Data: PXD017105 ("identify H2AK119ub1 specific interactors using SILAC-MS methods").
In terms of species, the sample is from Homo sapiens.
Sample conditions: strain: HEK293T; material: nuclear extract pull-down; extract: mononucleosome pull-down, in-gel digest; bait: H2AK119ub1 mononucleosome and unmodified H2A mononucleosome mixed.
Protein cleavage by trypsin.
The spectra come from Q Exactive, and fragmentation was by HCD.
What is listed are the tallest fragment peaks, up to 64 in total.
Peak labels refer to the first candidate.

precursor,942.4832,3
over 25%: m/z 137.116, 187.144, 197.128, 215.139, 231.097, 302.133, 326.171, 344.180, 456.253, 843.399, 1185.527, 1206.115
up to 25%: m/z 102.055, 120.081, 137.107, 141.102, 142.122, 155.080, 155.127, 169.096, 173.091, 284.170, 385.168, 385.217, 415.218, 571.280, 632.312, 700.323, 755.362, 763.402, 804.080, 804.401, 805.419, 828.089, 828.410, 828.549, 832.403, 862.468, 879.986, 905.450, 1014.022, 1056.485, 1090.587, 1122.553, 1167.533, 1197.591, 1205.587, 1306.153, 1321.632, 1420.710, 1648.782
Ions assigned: 102.055 (E immonium), 137.116 (y1-H2O), 141.102 (int AP-CO), 155.080 (int AT-H2O), 155.127 (y1), 169.096 (int AP), 173.091 (int AT), 187.144 (a2), 197.128 (b2-H2O), 215.139 (b2), 231.097 (int TE), 284.170 (y2), 302.133 (int TEA), 326.171 (b3-H2O), 344.180 (b3), 385.168 (int PASE), 385.217 (y3), 415.218 (b4), 456.253 (y4), 571.280 (y5), 700.323 (y6), 828.089 (y22^3), 1056.485 (y9), 1167.533 (y10-H2O), 1185.527 (y10), 1197.591 (y21-NH3^2), 1206.115 (y21^2), 1306.153 (y23^2), 1321.632 (y11), 1420.710 (y12)
Interpretation: ITEAPASEK(+8)EIVEVK(+8)EENIEDATEK(+8)
Assignment confidence: confident
Other candidates: none
Modified residues: a heavy SILAC label on K9, a heavy SILAC label on K15 and a heavy SILAC label on K25
Formula: C101[13C]18H197N23[15N]6O48
Cleavages seen: 13 of 24
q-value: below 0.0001
Species: Homo sapiens
Precursor neutral mass: 2824.428 Da
Residues whose order the peaks leave open: I1-T2, P5-E13, E17-I19